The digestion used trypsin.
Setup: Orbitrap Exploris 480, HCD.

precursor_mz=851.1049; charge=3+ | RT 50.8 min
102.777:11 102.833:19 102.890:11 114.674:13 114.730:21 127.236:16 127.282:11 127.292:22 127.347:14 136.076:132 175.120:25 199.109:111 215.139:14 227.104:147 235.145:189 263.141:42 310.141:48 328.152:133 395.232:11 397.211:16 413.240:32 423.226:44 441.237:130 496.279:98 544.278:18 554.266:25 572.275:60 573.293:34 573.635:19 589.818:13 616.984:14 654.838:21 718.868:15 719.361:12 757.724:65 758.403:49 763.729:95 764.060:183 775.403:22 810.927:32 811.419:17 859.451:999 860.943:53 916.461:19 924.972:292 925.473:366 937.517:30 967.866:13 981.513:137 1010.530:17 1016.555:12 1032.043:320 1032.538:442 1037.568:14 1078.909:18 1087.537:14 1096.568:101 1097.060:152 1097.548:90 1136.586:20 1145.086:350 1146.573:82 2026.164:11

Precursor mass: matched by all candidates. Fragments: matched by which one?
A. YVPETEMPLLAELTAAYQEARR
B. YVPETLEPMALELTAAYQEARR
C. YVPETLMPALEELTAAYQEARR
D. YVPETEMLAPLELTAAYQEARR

It's C: YVPETLMPALEELTAAYQEARR.

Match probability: 0.99
Fragment ions:
ion	m/z
Imm-Y	136.076
y1	175.120
internal-PE-CO	199.109
internal-TL	215.139
internal-PE	227.104
a2	235.145
b2	263.141
internal-PET-H2O	310.141
internal-PET	328.152
internal-PETL	441.237
b5-H2O	572.275
y10²⁺	589.818
y12²⁺	718.868
y20³⁺	763.729
y20³⁺ isotope	764.060
y13²⁺	775.403
y14²⁺	810.927
y15²⁺	859.451
y16-NH3²⁺	916.461
y16²⁺	924.972
y16²⁺ isotope	925.473
y17²⁺	981.513
y18²⁺	1032.043
y18²⁺ isotope	1032.538
y19²⁺	1096.568
y19²⁺ isotope	1097.060
y20-NH3²⁺	1136.586
y20²⁺	1145.086